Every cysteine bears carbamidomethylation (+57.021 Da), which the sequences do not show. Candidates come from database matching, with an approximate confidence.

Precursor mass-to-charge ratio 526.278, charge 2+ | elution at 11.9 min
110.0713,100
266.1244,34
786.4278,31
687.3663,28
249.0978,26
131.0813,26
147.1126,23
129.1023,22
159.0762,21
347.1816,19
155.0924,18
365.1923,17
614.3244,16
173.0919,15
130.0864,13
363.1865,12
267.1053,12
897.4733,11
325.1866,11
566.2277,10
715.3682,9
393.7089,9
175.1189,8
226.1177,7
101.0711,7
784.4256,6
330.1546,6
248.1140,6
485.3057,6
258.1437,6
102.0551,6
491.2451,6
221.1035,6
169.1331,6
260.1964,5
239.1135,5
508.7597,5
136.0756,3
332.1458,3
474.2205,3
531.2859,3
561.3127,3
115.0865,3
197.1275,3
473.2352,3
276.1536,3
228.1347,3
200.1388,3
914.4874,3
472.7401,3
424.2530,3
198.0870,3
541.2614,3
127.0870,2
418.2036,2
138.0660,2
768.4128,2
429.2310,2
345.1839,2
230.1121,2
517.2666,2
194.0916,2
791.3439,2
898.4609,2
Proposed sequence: HQVPVQSEK 0.99
PTMs: none | Molecular formula: C45H74N14O15 | Monoisotopic mass: 1050.5458 Da | Explained intensity: 64% | Backbone bonds with an ion: 7 of 8 | From protein: Pre-mRNA cleavage complex 2 protein Pcf11 (PCF11, O94913) | Location: 270-278 | Species: Homo sapiens | Observed mass: 1050.541 Da | Residues the ladder does not order: P4-V5
Marked peaks:
110.0713,100 [Imm-H]
266.1244,34 [b2]
786.4278,31 [y7]
687.3663,28 [y6]
249.0978,26 [b2-NH3]
131.0813,26 [n/a]
147.1126,23 [y1]
129.1023,22 [y1-H2O]
159.0762,21 [n/a]
347.1816,19 [b3-H2O]
155.0924,18 [n/a]
365.1923,17 [b3]
614.3244,16 [n/a]
173.0919,15 [n/a]
130.0864,13 [y1-NH3]
363.1865,12 [y3]
267.1053,12 [n/a]
897.4733,11 [y8-NH3]
325.1866,11 [int(QVP)]
566.2277,10 [n/a]
715.3682,9 [n/a]
393.7089,9 [n/a]
175.1189,8 [n/a]
226.1177,7 [n/a]
101.0711,7 [Imm-Q]
784.4256,6 [n/a]
330.1546,6 [n/a]
248.1140,6 [b2-H2O]
485.3057,6 [n/a]
258.1437,6 [y2-H2O]
102.0551,6 [Imm-E]
491.2451,6 [y4]
221.1035,6 [n/a]
169.1331,6 [int(VP-CO)]
260.1964,5 [n/a]
239.1135,5 [n/a]
508.7597,5 [n/a]
136.0756,3 [n/a]
332.1458,3 [n/a]
474.2205,3 [y4-NH3]
531.2859,3 [n/a]
561.3127,3 [b5]
115.0865,3 [n/a]
197.1275,3 [int(VP)]
473.2352,3 [y4-H2O]
276.1536,3 [y2]
228.1347,3 [int(QV)]
200.1388,3 [int(QV-CO)]
914.4874,3 [y8]
472.7401,3 [n/a]
424.2530,3 [int(QVPV)]
198.0870,3 [n/a]
541.2614,3 [int(PVQSE)]
127.0870,2 [n/a]
418.2036,2 [n/a]
138.0660,2 [n/a]
768.4128,2 [n/a]
429.2310,2 [n/a]
345.1839,2 [n/a]
230.1121,2 [n/a]
517.2666,2 [n/a]
194.0916,2 [n/a]
791.3439,2 [n/a]
898.4609,2 [n/a]
Probably co-isolated: HEANNPQLK (2+), giving y2 260.1964, y4 485.3057, b5 566.2277, y7 784.4256, b7 791.3439

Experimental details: The biological material was derived from Homo sapiens. Sample details: run type: fraction series; strain: MHCC97H; material: cells; health: hepatocellular carcinoma; method: Q Exactive, data-dependent LC-MS/MS. Peptides were fragmented with HCD.